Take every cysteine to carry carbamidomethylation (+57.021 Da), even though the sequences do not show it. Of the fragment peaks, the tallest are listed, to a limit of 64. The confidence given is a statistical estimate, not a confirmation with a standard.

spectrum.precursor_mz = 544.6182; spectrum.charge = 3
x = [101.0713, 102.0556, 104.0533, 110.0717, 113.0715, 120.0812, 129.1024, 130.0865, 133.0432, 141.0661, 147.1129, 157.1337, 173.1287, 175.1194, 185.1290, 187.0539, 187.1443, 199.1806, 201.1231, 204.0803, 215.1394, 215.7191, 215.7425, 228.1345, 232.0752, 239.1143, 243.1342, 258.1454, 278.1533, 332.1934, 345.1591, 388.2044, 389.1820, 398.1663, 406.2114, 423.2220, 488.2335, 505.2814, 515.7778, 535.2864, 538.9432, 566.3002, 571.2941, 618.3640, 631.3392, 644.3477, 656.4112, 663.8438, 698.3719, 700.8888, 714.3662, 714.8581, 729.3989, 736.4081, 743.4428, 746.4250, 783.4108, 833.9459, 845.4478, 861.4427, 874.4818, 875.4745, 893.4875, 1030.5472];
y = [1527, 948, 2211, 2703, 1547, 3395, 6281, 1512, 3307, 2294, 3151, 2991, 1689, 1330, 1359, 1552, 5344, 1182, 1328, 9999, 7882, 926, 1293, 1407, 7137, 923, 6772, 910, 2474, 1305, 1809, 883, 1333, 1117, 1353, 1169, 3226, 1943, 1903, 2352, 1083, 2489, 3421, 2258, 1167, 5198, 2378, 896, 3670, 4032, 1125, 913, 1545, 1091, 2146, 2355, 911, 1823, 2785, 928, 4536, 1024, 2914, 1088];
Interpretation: CAIGVTHFQLVQMK (confidence 99%)
Monoisotopic mass: 1630.8324 Da; Bonds covered: 12 of 13; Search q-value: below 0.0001; Protein match: Golgi apparatus protein 1 (Glg1, Q61543); Position in protein: 730-743; Observed mass: 1630.833 Da; Order taken from the database: G4-V5
Assignments: 101.07 -> imm(Q), 104.05 -> imm(M), 110.07 -> imm(H), 120.08 -> imm(F), 129.10 -> y1-H2O, 130.09 -> y1-NH3, 133.04 -> a1, 147.11 -> y1, 157.13 -> int AI-CO, 173.13 -> int VT-CO, 185.13 -> int AI, 201.12 -> int VT, 204.08 -> a2, 228.13 -> int VQ, 232.08 -> b2, 239.11 -> int TH, 258.15 -> int GVT, 278.15 -> y2, 345.16 -> b3, 388.20 -> y3-H2O, 389.18 -> y3-NH3, 406.21 -> y3, 505.28 -> y4, 515.78 -> y8(2+), 538.94 -> prec-NH3(3+), 566.30 -> y9(2+), 618.36 -> y5, 644.35 -> y11(2+), 700.89 -> y12(2+), 729.40 -> y6-NH3, 736.41 -> y13(2+), 746.43 -> y6, 893.49 -> y7, 1030.55 -> y8

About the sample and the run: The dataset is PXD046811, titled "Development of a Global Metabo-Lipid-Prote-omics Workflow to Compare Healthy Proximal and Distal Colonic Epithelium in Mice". The sample comes from Mus musculus. Recorded for this sample: genotype: wild type; health: healthy. Proteins were subjected to digestion with trypsin. Fragmentation: HCD; instrument: Q Exactive HF-X.